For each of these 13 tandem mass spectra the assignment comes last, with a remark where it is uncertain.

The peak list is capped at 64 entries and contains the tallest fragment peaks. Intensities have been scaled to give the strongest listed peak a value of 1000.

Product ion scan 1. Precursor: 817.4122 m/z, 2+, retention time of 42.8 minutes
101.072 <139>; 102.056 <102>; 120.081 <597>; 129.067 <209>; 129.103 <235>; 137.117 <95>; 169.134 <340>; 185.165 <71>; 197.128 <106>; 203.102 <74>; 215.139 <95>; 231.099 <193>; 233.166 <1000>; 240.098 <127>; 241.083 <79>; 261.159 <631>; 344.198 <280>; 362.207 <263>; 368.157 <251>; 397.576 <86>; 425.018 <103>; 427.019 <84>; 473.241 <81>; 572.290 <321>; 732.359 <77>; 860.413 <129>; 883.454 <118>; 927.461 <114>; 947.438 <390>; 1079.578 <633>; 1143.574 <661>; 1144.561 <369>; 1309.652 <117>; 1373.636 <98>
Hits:
- FITEPVSGAEM(+15.99)GTLR(+10.01), 0.90
Fragment assignments: a2 (233.166), y11 (1143.574), y11-CH4SO (1079.578), b2 (261.159), F immonium (120.081), y9 (947.438), int. PV-CO (169.134), y11^2 (572.290), b3-H2O (344.198), b3 (362.207), int. GA (129.067), int. TE (231.099), int. GA-CO (101.072), y8 (860.413), y9-CH4SO (883.454), int. PV (197.128), E immonium (102.056), y13 (1373.636), int. IT (215.139), b4-H2O (473.241), y6 (732.359), int. TE-CO (203.102)

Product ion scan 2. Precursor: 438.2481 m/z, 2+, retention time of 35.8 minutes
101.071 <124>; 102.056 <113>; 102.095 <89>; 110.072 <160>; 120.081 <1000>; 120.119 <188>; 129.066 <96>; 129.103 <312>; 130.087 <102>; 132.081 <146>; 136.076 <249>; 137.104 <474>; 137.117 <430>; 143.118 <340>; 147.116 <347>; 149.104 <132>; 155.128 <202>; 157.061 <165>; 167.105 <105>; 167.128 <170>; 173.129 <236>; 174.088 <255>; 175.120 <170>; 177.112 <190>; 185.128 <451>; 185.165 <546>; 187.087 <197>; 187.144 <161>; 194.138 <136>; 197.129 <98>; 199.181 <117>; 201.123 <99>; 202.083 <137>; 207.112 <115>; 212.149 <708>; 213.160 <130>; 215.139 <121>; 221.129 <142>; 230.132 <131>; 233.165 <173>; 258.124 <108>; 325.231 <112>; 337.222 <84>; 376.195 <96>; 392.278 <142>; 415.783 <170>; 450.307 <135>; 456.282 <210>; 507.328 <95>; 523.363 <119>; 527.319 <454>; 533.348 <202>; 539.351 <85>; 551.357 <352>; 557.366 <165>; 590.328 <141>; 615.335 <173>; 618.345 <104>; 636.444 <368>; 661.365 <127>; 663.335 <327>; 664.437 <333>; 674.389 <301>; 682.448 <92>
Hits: unknown

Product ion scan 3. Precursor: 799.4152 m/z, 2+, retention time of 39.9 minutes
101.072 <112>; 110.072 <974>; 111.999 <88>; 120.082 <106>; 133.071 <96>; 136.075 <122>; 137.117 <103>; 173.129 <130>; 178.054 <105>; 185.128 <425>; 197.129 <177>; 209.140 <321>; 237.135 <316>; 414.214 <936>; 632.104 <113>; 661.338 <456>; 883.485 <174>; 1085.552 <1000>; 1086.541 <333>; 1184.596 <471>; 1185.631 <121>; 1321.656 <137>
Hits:
- LYHVSDSEGNLVVR(+10.01), 0.90
Fragment assignments: y10 (1085.552), H immonium (110.072), b3 (414.214), y11 (1184.596), y12^2 (661.338), y1 (185.128), int. HV-CO (209.140), int. HV (237.135), y8 (883.485), y12 (1321.656), Y immonium (136.075)

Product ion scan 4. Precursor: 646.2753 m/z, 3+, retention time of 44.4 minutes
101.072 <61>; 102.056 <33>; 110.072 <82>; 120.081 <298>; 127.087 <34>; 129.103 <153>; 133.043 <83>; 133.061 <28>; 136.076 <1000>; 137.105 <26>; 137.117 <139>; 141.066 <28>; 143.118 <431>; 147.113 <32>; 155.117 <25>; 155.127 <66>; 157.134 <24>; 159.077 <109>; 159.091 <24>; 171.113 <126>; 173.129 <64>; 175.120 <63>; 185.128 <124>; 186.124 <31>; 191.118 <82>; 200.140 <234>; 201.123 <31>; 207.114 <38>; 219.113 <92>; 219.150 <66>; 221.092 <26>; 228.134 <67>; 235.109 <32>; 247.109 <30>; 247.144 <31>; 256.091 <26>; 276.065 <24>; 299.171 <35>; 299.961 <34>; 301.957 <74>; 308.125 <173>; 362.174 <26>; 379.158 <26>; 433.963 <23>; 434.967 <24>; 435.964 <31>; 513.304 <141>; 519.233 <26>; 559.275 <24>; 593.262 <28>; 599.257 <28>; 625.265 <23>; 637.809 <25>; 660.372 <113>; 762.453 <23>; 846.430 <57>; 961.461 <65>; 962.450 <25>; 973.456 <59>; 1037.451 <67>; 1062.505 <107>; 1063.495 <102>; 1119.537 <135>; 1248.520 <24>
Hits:
- SGYAFVDC(+57.02)PDEHWAM(+15.99)K(+8.01), 0.45
Fragment assignments: Y immonium (136.076), F immonium (120.081), b3 (308.125), y1-H2O (137.117), C(cam) immonium (133.043), H immonium (110.072), y8 (1037.451), y1 (155.127), y8-CH4SO (973.456), E immonium (102.056), y9^2 (599.257), y8^2 (519.233), b4 (379.158), y10-CH4SO (1248.520), W immonium (159.091), y4 (559.275)

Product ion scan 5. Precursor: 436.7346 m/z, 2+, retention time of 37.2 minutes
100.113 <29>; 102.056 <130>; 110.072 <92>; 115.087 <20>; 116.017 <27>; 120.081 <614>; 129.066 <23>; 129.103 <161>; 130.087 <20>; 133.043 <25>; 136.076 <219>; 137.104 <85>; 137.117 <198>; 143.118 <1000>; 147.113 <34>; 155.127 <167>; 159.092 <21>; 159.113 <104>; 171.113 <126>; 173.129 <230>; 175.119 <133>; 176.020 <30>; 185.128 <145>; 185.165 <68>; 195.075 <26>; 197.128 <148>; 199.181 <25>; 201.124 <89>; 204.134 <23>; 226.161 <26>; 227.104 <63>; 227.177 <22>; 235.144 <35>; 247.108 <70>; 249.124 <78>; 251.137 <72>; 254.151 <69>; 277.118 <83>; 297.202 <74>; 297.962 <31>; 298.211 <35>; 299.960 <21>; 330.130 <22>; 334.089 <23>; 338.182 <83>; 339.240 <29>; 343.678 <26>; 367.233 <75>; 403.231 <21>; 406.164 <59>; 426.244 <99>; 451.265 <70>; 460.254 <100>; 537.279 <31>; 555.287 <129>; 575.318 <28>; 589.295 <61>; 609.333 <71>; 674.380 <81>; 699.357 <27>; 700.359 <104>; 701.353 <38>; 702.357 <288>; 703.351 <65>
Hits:
- GLFEEAAK(+8.01), 0.99
Fragment assignments: a2 (143.118), F immonium (120.081), y6 (702.357), y1-H2O (137.117), y1 (155.127), E immonium (102.056), y5 (555.287), b2 (171.113), y4 (426.244), int. FE (277.118), int. FE-CO (249.124), y3 (297.202), int. FEE (406.164), y5-H2O (537.279), int. EEA (330.130)

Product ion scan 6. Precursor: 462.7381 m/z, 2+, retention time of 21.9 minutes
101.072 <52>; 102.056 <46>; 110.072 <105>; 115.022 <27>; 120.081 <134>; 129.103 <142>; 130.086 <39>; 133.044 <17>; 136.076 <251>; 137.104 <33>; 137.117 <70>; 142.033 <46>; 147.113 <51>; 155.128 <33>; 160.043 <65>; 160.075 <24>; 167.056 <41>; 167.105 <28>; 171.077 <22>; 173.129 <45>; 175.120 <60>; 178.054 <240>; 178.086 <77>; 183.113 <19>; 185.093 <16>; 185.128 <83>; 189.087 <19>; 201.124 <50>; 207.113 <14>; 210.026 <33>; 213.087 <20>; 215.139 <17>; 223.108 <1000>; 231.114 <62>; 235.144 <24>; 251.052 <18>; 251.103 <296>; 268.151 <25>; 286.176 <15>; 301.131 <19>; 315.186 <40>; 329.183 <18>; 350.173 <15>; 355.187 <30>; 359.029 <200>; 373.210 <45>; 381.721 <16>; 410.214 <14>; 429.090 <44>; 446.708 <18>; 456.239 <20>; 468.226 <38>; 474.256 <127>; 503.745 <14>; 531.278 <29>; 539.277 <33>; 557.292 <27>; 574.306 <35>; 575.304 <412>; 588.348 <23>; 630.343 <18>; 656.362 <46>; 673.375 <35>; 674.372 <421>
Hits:
- SYVTTSTR(+10.01), 0.99
Fragment assignments: a2 (223.108), y6 (674.372), y5 (575.304), b2 (251.103), Y immonium (136.076), y4 (474.256), y1 (185.128), int. VT (201.124), y6-H2O (656.362), int. VT-CO (173.129), y3 (373.210), y5-H2O (557.292), int. TS-H2O (171.077), int. VT-H2O (183.113), int. TS (189.087), y2 (286.176), b3 (350.173), y7-H2O^2 (410.214)

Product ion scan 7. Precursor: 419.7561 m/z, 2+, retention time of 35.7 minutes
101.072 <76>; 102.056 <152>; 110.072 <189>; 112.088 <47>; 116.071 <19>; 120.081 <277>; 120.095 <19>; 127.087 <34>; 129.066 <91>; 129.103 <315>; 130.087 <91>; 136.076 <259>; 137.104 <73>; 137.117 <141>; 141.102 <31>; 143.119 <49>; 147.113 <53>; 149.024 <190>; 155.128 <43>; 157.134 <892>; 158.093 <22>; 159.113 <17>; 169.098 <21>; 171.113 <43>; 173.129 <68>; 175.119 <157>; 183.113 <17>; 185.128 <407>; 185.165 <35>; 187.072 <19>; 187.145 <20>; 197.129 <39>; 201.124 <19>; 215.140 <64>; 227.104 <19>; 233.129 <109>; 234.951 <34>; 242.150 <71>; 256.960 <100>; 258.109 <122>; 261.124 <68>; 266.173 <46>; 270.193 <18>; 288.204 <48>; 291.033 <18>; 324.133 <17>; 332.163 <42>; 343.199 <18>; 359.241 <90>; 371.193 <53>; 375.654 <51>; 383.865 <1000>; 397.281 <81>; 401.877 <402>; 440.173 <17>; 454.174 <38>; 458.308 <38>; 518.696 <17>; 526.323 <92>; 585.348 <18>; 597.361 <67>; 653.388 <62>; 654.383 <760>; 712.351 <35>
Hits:
- ALGAEIVR(+10.01), 0.98
Fragment assignments: a2 (157.134), b7 (654.383), b2 (185.128), E immonium (102.056), int. GAE (258.109), y4 (526.323), y3 (397.281), b3 (242.150), y5 (597.361), int. LGAE (371.193)

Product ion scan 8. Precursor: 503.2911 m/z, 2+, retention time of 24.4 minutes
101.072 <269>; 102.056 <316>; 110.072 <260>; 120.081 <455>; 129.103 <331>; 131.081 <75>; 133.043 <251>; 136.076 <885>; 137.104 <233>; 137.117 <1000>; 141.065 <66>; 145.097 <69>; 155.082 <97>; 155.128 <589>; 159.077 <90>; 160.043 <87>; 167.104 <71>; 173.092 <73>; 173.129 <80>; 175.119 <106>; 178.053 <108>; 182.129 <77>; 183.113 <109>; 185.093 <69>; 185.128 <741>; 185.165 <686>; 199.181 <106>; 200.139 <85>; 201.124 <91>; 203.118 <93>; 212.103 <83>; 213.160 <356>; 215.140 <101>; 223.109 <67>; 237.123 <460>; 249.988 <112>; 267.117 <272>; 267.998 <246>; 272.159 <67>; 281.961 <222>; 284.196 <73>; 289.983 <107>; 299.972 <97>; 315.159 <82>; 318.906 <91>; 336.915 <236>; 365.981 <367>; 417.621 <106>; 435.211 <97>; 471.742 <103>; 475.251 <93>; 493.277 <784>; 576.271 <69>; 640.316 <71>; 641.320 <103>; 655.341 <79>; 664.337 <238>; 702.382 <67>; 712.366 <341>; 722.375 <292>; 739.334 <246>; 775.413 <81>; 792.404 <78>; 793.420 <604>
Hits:
- VLATQPGPGR(+10.01), 0.45
Fragment assignments: y5 (493.277), y1 (185.128), a2 (185.165), y8 (793.420), b2 (213.160), y7 (722.375), Q immonium (101.072), int. GPG (212.103), y8-H2O (775.413), b3 (284.196)

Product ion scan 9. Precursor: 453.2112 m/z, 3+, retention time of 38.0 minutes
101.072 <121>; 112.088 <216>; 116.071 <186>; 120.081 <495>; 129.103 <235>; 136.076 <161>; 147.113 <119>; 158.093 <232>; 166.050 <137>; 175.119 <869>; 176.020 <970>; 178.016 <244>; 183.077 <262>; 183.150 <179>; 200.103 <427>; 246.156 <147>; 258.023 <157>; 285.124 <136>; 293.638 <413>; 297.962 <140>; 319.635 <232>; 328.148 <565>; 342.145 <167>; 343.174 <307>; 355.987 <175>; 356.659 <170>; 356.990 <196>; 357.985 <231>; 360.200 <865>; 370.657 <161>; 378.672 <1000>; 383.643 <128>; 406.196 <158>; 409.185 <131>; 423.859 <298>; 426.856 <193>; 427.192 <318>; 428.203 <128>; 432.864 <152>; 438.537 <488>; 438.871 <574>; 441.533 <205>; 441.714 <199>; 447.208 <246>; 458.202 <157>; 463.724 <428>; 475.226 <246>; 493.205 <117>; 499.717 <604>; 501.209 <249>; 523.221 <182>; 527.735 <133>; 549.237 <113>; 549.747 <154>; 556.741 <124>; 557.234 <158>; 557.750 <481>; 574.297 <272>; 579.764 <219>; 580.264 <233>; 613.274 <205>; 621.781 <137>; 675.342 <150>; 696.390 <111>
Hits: not identified

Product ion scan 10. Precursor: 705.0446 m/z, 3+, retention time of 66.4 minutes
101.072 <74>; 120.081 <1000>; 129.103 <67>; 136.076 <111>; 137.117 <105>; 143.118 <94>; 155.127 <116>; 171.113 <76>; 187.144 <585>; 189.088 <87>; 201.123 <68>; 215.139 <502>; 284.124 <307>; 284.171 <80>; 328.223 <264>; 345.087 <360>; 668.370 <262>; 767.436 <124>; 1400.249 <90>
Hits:
- TILLSTTDPADFAVAEALEK(+8.01), 0.90
Fragment assignments: F immonium (120.081), a2 (187.144), b2 (215.139), int. DPA (284.124), b3 (328.223), y6 (668.370), y7 (767.436), y1 (155.127), y1-H2O (137.117), int. AV-CO (143.118), int. ST (189.088), y2 (284.171), int. AV (171.113), int. LS (201.123)

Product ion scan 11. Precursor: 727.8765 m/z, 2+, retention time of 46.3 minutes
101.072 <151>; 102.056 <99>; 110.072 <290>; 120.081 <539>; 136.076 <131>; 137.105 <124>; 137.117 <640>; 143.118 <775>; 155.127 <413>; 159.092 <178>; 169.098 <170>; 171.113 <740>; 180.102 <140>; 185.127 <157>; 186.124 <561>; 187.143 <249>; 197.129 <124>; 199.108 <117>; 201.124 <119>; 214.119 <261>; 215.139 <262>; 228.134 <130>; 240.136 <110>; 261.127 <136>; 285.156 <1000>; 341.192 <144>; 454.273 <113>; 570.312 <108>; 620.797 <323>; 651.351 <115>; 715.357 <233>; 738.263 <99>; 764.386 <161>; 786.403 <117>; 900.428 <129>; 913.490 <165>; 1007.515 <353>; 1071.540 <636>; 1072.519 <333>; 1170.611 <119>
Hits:
- GLNVDQLNM(+15.99)LGEK(+8.01), 0.99
Fragment assignments: b3 (285.156), a2 (143.118), b2 (171.113), y1-H2O (137.117), y9 (1071.540), y1 (155.127), y6 (715.357), Q immonium (101.072), y3 (341.192), y10 (1170.611), y6-CH4SO (651.351), y4 (454.273), E immonium (102.056)

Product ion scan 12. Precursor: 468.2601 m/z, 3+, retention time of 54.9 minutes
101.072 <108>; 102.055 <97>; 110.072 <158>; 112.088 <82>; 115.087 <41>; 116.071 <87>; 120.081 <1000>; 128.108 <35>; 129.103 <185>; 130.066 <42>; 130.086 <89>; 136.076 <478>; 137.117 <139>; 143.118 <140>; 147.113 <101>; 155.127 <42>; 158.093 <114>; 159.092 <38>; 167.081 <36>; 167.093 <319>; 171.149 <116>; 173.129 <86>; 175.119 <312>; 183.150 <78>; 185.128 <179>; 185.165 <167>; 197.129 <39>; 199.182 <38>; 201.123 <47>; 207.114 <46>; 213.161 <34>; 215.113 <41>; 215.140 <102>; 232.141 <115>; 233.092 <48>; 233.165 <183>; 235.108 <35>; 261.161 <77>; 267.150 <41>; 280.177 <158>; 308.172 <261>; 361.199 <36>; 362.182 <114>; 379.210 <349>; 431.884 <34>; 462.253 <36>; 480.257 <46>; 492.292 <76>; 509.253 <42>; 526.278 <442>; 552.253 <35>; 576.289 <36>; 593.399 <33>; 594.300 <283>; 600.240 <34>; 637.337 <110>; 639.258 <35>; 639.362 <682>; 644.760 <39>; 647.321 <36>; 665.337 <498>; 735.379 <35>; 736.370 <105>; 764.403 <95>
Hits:
- (+57.02)-HIATNAVLFFGR, 0.40
- H(+57.02)IATNAVLFFGR, 0.35
Fragment assignments under the best match: F immonium (120.081), y5 (639.362), b6 (665.337), y4 (526.278), b3 (379.210), a1 (167.093), y1 (175.119), b5 (594.300), b2 (308.172), int. LF-CO (233.165), int. IA (185.128), int. VL-CO (185.165), a2 (280.177), H immonium (110.072), y2 (232.141), y1-NH3 (158.093), y3-NH3 (362.182), b7 (764.403), R-NH3 immonium (112.088), int. LF (261.161), b4 (480.257), y4-NH3 (509.253), y2-NH3 (215.113), b6-H2O (647.321), b3-H2O (361.199), b5-H2O (576.289), int. VL (213.161)

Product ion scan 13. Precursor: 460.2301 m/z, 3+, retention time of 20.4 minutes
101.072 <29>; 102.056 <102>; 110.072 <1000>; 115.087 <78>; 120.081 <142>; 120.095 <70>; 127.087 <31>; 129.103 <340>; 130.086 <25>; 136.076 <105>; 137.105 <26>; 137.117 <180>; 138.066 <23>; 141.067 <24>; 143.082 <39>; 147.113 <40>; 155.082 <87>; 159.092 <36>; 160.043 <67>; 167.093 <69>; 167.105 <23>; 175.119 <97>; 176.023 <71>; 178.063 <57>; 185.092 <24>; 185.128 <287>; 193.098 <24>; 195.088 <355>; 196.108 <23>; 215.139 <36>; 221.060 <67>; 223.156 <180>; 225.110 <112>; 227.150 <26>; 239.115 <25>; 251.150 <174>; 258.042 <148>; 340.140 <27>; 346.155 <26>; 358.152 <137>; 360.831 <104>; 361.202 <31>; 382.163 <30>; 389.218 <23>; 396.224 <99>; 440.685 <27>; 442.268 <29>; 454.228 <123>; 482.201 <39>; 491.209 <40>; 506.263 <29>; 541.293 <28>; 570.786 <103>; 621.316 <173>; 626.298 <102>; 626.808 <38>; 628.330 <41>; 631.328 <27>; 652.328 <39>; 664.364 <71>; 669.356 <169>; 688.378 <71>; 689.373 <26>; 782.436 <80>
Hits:
- HTENTFSR(+10.01)PGGR(+10.01), 0.99
Fragment assignments: H immonium (110.072), y1 (185.128), y11^2 (621.316), F immonium (120.081), precursor-H2O^3 (454.228), y10^2 (570.786), E immonium (102.056), y4 (396.224), b4 (482.201), y9^2 (506.263), b2 (239.115)

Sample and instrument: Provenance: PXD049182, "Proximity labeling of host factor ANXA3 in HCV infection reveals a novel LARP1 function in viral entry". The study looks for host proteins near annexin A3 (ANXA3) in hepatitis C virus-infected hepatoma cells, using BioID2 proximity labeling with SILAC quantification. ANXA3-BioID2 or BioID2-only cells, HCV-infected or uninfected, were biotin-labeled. Conditions of this sample: organism: Homo sapiens; hepatitis C virus; strain: Huh7.5; material: cell lysate streptavidin pull-down; extract: biotinylated proteins, streptavidin enrichment, in-gel trypsin digest. Proteolysis was carried out with trypsin. Setup: Q Exactive, HCD.